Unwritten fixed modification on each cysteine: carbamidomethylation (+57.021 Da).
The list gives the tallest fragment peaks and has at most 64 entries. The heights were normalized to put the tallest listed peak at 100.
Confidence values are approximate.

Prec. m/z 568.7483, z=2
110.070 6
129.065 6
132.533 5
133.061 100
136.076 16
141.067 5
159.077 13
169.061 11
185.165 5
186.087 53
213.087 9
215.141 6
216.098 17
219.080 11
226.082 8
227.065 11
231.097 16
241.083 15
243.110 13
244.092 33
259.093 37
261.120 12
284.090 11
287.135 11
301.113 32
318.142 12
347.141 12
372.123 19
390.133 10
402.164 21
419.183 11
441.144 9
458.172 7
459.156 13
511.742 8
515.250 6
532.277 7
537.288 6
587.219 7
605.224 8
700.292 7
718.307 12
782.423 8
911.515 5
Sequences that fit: {"EEMSQLTGQN": "99%"}
Modifications: none
Cleavages seen: 7 of 9
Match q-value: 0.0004
Protein match: Keratin, type I cytoskeletal 9 (KRT9, P35527)
Protein positions: 294-303
Protein's organism: Homo sapiens
Cleavage: one end was not made by the enzyme
Fragment ions:
110.070 6 ?
129.065 6 ?
132.533 5 ?
133.061 100 y1+
136.076 16 ?
141.067 5 internal TG-H2O
159.077 13 internal TG
169.061 11 ?
185.165 5 ?
186.087 53 internal GQ
213.087 9 ?
215.141 6 internal LT
216.098 17 internal SQ
219.080 11 internal MS
226.082 8 ?
227.065 11 ?
231.097 16 a2+
241.083 15 b2-H2O+
243.110 13 y2-H2O+
244.092 33 y2-NH3+
259.093 37 b2+
261.120 12 y2+
284.090 11 ?
287.135 11 internal TGQ
301.113 32 y3-NH3+
318.142 12 y3+
347.141 12 internal MSQ
372.123 19 b3-H2O+
390.133 10 b3+
402.164 21 y4-NH3+
419.183 11 ?
441.144 9 ?
458.172 7 ?
459.156 13 b4-H2O+
511.742 8 ?
515.250 6 y5-NH3+
532.277 7 y5+
537.288 6 ?
587.219 7 b5-H2O+
605.224 8 b5+
700.292 7 b6-H2O+
718.307 12 b6+
782.423 8 ?
911.515 5 ?

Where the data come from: Source organism: Homo sapiens. Sample details: material: laser-microdissected kidney biopsy tissue (FFPE); clinical group: idiopathic nephrotic syndrome. Enzyme used for proteolysis: trypsin. The instrument was Orbitrap Exploris 480, and the fragmentation method was HCD.